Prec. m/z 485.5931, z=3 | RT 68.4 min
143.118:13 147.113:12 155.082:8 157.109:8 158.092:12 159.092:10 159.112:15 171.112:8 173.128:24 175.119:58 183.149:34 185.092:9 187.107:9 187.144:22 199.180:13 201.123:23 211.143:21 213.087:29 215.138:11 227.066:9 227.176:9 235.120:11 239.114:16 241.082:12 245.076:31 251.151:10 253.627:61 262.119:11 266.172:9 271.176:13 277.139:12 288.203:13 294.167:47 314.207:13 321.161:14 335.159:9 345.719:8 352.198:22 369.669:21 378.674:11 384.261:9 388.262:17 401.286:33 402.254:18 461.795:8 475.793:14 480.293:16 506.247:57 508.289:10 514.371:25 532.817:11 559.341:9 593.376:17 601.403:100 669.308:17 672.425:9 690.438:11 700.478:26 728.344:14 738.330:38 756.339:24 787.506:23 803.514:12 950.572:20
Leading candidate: LKTHLPIFNQED, probability 0.90
Mods: none; Molecular formula: C66H103N17O20; Error: +0.6 ppm; Intensity explained: 10%; Source protein: Ectonucleotide pyrophosphatase/phosphodiesterase family member 1 (ENPP1, A0A9L0T152); Species: Equus caballus; Measured neutral mass: 1453.757 Da; Order taken from the database: L1-H4, Q10-D12
Assigned peaks:
143.118 13 unknown
147.113 12 unknown
155.082 8 unknown
157.109 8 unknown
158.092 12 unknown
159.092 10 unknown
159.112 15 unknown
171.112 8 unknown
173.128 24 unknown
175.119 58 unknown
183.149 34 unknown
185.092 9 unknown
187.107 9 unknown
187.144 22 unknown
199.180 13 unknown
201.123 23 unknown
211.143 21 unknown
213.087 29 unknown
215.138 11 unknown
227.066 9 unknown
227.176 9 unknown
235.120 11 unknown
239.114 16 unknown
241.082 12 unknown
245.076 31 y2-H2O
251.151 10 unknown
253.627 61 unknown
262.119 11 unknown
266.172 9 unknown
271.176 13 unknown
277.139 12 unknown
288.203 13 unknown
294.167 47 unknown
314.207 13 unknown
321.161 14 unknown
335.159 9 unknown
345.719 8 b6 2+
352.198 22 unknown
369.669 21 unknown
378.674 11 unknown
384.261 9 unknown
388.262 17 unknown
401.286 33 unknown
402.254 18 unknown
461.795 8 unknown
475.793 14 b8 2+
480.293 16 b4
506.247 57 unknown
508.289 10 unknown
514.371 25 unknown
532.817 11 b9 2+
559.341 9 unknown
593.376 17 b5
601.403 100 unknown
669.308 17 unknown
672.425 9 b6-H2O
690.438 11 unknown
700.478 26 unknown
728.344 14 unknown
738.330 38 unknown
756.339 24 unknown
787.506 23 unknown
803.514 12 b7
950.572 20 unknown
Probably mixed in: RHPDYSVSLLLR, charge 3, m/z 485.94; its peaks: y1 175.119, y2 288.203, b2 294.167, y3 401.286, b4 506.247, y4 514.371, y5 601.403, b5 669.308, b6 756.339, y7 787.506, y8 950.572

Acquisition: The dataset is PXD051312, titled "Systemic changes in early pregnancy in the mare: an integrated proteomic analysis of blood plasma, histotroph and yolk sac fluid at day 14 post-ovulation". Organism: Equus caballus. Plasma lysed in Na2CO3 with inhibitors, sonicated, urea/thiourea denatured, reduced (DTT), alkylated (iodoacetamide), Lys-C/trypsin digested, lipids precipitated with formic acid, desalted; processed in batches of 12; LC-MS/MS on Orbitrap (Exactive Plus / Exploris 480). The digest was prepared with trypsin. Fragment ions were generated by HCD.